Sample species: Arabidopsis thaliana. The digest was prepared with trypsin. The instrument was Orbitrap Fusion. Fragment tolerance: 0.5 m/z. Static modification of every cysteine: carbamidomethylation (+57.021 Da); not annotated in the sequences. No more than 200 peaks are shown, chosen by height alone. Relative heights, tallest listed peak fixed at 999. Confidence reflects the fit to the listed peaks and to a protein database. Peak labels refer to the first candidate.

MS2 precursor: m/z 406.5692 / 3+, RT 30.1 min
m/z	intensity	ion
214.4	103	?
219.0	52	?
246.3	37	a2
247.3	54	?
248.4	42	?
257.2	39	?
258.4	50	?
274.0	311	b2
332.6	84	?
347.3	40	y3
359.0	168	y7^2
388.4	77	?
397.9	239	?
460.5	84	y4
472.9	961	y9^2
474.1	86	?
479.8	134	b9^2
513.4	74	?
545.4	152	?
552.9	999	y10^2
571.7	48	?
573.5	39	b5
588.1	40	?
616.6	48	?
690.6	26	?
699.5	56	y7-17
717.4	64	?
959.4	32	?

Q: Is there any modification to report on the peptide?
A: No modification to report.

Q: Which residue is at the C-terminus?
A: The residue is lysine (K).

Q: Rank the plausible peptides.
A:
#1 LCVEAGKISIK [high]